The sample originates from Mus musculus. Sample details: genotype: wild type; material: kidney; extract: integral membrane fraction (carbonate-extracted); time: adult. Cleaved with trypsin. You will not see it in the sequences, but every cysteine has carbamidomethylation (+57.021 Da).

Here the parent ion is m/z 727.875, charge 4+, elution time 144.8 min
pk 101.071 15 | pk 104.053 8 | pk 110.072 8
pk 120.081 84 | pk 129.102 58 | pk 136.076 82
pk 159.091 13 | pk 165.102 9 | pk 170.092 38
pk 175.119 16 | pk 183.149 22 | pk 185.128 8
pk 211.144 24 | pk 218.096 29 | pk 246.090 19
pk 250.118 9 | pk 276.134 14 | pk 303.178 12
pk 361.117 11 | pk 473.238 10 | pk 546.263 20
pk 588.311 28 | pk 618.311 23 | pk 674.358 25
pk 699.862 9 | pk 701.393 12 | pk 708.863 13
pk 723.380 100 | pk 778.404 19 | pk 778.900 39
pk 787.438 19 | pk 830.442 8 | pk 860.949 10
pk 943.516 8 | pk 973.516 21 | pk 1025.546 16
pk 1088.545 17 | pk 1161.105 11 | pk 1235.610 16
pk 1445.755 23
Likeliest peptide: NMDVKPLLNYFQPLFDWLKEQNR
Reliability: 99%
Modified residues: none; Molecular formula: C135H202N34O36S; Monoisotopic mass: 2907.4742 Da; Share of listed intensity explained: 76%; Backbone bonds with an ion: 13 of 22; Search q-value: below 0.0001; Protein match: Angiotensin-converting enzyme 2 (Ace2, Q8R0I0); Position in protein: 578-600; Species: Mus musculus; Order not fixed by the main ion series: N1-M2, V4-K5, P6-N9, F11-Q12, P13-L14, E20-N22
Labelled peaks:
- 175.12: y1
- 546.26: y4
- 674.36: y5
- 787.44: y6
- 973.52: y7
- 1088.55: y8
- 1235.61: y9
- 618.31: y9^2
- 1445.76: y11
- 723.38: y11^2
- 860.95: y13^2
- 1161.11: y18^2
- 246.09: b2
- 361.12: b3
- 1025.55: b9
- 778.40: y12-H2O^2
- 778.90: y12-NH3^2
- 218.10: a2
- 183.15: int. PL-CO
- 211.14: int. PL
- 276.13: int. FQ
- 473.24: int. PLFD
- 101.07: Imm-Q
- 104.05: Imm-M
- 120.08: Imm-F
- 136.08: Imm-Y
- 159.09: Imm-W